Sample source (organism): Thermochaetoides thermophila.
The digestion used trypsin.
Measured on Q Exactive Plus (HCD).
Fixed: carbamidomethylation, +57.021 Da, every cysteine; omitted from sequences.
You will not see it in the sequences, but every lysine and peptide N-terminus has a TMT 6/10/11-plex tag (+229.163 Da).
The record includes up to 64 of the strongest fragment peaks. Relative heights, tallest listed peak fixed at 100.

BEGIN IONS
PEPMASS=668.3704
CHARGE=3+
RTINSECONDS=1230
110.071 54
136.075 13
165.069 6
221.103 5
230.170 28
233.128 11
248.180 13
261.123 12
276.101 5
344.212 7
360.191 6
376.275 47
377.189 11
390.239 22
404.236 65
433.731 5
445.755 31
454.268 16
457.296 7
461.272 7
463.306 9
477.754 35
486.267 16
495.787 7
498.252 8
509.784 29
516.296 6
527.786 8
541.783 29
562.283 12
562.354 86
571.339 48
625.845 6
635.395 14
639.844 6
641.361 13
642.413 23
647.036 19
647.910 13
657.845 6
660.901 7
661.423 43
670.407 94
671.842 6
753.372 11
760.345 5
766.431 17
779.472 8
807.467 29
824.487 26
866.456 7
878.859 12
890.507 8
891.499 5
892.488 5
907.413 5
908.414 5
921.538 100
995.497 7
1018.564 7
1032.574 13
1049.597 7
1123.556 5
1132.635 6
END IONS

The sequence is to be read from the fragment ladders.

With m/z 668.3704 and charge 3+, the precursor has a neutral mass of 2002.089 Da.

The y ladder begins at 19.018 (water plus a proton) and is read from the C-terminus:
y1 376.275: +357.257 = K(+229.16)
y2 562.354: +186.079 = W
y3 661.423: +99.069 = V
y4 824.487: +163.064 = Y
y5 921.538: +97.051 = P
y6 1049.597: +128.059 = Q
Delta mass, final y ion to intact peptide (MH+): 953.50 = a gap (residues unknown)

The b ions, taken from the N-terminus, build up from a proton (1.007):
b1 344.212: +343.205 = N with the terminal +229.16
b2 457.296: +113.084 = L/I
b3 571.339: +114.043 = N
b4 670.407: +99.068 = V
b5 807.467: +137.060 = H

b 807.467 plus y 1049.597 differs from the neutral mass plus two protons by 147.04 = M(+15.99)

Record: peptide NLNVHM(ox)QPYVWK, matched; mass 2002.086 Da, calculated. The ladders do not distinguish L from I.

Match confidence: firm, 99%
Annotated peaks:
- 110.071: immonium H
- 136.075: immonium Y
- 230.170: intact tag
- 233.128: internal PY-CO
- 261.123: internal PY
- 276.101: internal M(ox)Q
- 344.212: b1
- 360.191: internal PYV
- 376.275: y1
- 404.236: b5++
- 457.296: b2
- 461.272: y5++
- 477.754: b6++
- 541.783: b7++
- 562.354: y2
- 571.339: b3
- 642.413: a4
- 647.036: parent-CH4SO+++
- 661.423: y3
- 670.407: b4
- 671.842: b9++
- 779.472: a5
- 807.467: b5
- 824.487: y4
- 890.507: b6-CH4SO
- 921.538: y5
- 1018.564: b7-CH4SO
- 1032.574: y6-NH3
- 1049.597: y6
- 1132.635: y7-CH4SO